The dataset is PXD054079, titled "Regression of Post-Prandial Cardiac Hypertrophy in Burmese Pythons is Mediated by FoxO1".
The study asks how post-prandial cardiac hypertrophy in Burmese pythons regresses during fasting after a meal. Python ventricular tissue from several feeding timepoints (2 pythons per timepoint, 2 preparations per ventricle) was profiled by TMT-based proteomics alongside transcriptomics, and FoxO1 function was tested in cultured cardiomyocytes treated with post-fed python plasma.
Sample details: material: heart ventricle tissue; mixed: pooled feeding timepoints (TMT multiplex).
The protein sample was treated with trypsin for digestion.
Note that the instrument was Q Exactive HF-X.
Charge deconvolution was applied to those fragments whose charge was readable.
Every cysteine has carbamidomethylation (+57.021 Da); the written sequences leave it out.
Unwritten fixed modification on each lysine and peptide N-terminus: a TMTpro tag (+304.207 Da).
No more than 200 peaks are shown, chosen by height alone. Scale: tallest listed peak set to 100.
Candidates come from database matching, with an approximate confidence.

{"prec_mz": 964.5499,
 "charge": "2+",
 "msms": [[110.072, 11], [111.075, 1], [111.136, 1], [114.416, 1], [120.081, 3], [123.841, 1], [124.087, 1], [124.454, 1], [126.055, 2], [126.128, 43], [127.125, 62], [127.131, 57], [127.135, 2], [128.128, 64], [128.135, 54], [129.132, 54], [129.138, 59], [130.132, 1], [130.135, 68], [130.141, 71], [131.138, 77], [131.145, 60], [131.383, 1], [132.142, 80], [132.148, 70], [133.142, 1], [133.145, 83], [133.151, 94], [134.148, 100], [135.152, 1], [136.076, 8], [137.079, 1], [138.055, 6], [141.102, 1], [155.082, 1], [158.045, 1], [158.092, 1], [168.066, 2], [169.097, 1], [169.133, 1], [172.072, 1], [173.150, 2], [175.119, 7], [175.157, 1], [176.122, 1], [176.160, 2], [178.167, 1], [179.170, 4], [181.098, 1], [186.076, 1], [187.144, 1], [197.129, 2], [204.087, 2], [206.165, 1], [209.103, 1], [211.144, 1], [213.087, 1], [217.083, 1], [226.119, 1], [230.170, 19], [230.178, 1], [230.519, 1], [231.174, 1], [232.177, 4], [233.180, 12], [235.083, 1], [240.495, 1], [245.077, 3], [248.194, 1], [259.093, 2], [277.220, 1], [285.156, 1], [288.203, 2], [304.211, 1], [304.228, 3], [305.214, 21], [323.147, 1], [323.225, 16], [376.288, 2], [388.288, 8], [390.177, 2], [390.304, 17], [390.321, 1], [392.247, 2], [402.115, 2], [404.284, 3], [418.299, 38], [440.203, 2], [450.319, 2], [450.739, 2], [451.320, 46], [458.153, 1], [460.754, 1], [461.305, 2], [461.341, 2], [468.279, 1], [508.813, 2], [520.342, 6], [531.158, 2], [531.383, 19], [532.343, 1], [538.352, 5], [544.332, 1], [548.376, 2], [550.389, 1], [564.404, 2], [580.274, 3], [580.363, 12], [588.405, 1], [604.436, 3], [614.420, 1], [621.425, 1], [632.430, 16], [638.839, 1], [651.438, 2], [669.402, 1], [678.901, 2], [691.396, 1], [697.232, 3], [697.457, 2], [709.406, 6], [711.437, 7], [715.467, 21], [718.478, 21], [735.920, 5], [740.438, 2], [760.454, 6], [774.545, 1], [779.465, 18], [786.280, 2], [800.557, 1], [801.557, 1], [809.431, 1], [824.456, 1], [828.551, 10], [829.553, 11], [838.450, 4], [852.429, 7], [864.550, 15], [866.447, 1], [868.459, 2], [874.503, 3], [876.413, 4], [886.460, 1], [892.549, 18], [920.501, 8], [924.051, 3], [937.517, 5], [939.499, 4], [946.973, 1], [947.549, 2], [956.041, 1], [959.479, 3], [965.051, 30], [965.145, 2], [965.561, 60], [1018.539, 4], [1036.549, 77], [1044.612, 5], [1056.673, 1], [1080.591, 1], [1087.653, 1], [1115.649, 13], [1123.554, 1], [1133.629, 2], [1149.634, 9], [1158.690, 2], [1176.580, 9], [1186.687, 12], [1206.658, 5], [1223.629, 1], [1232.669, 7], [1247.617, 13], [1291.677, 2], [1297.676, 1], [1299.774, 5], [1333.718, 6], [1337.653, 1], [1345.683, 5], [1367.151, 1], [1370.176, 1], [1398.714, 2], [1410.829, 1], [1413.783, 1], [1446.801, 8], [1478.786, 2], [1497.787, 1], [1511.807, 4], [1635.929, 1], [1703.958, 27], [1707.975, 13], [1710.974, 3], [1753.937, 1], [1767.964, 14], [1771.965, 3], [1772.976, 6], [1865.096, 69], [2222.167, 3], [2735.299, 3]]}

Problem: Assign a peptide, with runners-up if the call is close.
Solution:
* ILTM(ox)IPTEEEK (firm)

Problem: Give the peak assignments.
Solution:
| m/z | ion |
|---|---|
| 126.13 | reporter |
| 127.13 | reporter |
| 127.13 | reporter |
| 127.14 | reporter |
| 128.13 | reporter |
| 128.14 | reporter |
| 129.13 | reporter |
| 129.14 | reporter |
| 130.13 | reporter |
| 130.14 | reporter |
| 130.14 | reporter |
| 131.14 | reporter |
| 131.15 | reporter |
| 132.14 | reporter |
| 132.15 | reporter |
| 133.14 | reporter |
| 133.15 | reporter |
| 133.15 | reporter |
| 134.15 | reporter |
| 135.15 | reporter |
| 305.21 | intact tag |
| 390.30 | a1 |
| 418.30 | b1 |
| 451.32 | y1 |
| 531.38 | b2 |
| 580.36 | y2 |
| 604.44 | a3 |
| 614.42 | b3-H2O |
| 632.43 | b3 |
| 691.40 | y3-H2O |
| 709.41 | y3 |
| 715.47 | b4-CH4SO |
| 779.47 | b4 |
| 828.55 | b5-CH4SO |
| 838.45 | y4 |
| 864.55 | a5 |
| 892.55 | b5 |
| 939.50 | y5 |
| 956.04 | p-NH3²⁺ |
| 1018.54 | y6-H2O |
| 1036.55 | y6 |
| 1149.63 | y7 |
| 1232.67 | y8-CH4SO |
| 1333.72 | y9-CH4SO |
| 1413.78 | b10-CH4SO |
| 1446.80 | y10-CH4SO |

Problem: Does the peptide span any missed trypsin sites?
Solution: No, none.

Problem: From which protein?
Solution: FH1/FH2 domain-containing protein 3 isoform X1 (FHOD3, A0A9F5ITR7), residues 326 to 336.